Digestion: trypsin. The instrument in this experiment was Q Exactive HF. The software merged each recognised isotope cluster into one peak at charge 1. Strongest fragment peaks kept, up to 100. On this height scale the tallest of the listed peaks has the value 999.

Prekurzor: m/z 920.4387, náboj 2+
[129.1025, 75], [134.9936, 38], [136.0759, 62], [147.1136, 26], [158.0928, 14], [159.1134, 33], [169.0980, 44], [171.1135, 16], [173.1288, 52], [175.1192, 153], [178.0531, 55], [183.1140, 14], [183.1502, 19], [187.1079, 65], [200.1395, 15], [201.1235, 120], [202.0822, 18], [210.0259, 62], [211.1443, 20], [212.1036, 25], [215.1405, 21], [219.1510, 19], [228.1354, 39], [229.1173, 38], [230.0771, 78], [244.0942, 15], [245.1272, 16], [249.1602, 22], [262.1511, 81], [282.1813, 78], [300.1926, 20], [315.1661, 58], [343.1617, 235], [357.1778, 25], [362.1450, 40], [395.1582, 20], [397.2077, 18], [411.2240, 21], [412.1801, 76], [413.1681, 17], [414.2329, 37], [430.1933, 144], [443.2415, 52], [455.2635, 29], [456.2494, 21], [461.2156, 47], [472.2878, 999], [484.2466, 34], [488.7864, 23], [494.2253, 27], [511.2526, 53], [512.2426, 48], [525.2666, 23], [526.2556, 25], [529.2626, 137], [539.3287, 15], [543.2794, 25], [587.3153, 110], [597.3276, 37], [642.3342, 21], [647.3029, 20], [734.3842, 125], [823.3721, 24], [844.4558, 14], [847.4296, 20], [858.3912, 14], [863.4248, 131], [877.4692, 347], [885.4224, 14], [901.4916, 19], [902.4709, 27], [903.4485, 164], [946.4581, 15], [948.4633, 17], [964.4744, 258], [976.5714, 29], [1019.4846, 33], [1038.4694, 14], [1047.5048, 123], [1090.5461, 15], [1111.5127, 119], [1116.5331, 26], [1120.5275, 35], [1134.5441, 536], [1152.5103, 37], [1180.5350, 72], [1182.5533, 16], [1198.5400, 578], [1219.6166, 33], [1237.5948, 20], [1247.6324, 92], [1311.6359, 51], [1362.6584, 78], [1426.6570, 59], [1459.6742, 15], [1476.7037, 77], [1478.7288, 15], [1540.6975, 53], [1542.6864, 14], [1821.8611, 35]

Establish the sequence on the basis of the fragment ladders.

The precursor's neutral mass is 1838.863 Da, given m/z 920.4387 and charge 2+.

Beginning at water plus a proton (19.018), read the y ions from the C-terminus:
y1 175.1192: +156.1014 = R
y2 262.1511: +87.0319 = S
y4 472.2878: +210.1367 = a gap that could be L/I + P
y5 587.3153: +115.0275 = D
y6 734.3842: +147.0689 = F
y7 863.4248: +129.0406 = E
y8 964.4744: +101.0496 = T
y9 1111.5127: +147.0383 = M(+15.99)
y10 1198.5400: +87.0273 = S
y11 1311.6359: +113.0959 = L/I
y12 1426.6570: +115.0211 = D
y13 1540.6975: +114.0405 = N
Spacing between the final y ion and MH+: 299.17 = a gap that could be L/I + W

Start at 1.007 (a proton) and follow the b series from the N-terminus:
b2 187.1079: +186.1006 = a gap that could be S + V
b3 300.1926: +113.0847 = L/I
b4 414.2329: +114.0403 = N
b5 529.2626: +115.0297 = D

These steps get as far as {186.1006}LNDLSM[Oxidation]TEFD{210.1367}SR, leaving the gaps open. Read L as L or I.

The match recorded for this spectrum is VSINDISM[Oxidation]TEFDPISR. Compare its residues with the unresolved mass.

186.1006 = VS (calculated 186.100)
210.1367 = PI (calculated 210.137)
Peptide mass: 1838.872 Da (calculated).

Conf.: 0.99
Explained peaks: 158.0928 [y1-NH3], 159.1134 [a2], 169.0980 [b2-H2O], 173.1288 [internal-SI-CO], 175.1192 [y1], 183.1140 [internal-SI-H2O], 183.1502 [internal-PI-CO], 187.1079 [b2], 200.1395 [internal-IN-CO], 201.1235 [internal-SI], 202.0822 [internal-ND-CO], 211.1443 [internal-PI], 228.1354 [internal-IN], 229.1173 [internal-DI], 230.0771 [internal-ND], 245.1272 [y2-NH3], 262.1511 [y2], 282.1813 [b3-H2O], 300.1926 [b3], 315.1661 [internal-SIN], 343.1617 [internal-IND], 397.2077 [b4-NH3], 414.2329 [b4], 430.1933 [internal-SIND], 455.2635 [y4-NH3], 456.2494 [internal-INDI], 472.2878 [y4], 511.2526 [b5-H2O], 529.2626 [b5], 587.3153 [y5], 734.3842 [y6], 863.4248 [y7], 946.4581 [y8-H2O], 964.4744 [y8], 1047.5048 [y9-CH4SO], 1111.5127 [y9], 1134.5441 [y10-CH4SO], 1180.5350 [y10-H2O], 1198.5400 [y10], 1247.6324 [y11-CH4SO], 1311.6359 [y11], 1362.6584 [y12-CH4SO], 1426.6570 [y12], 1476.7037 [y13-CH4SO], 1540.6975 [y13]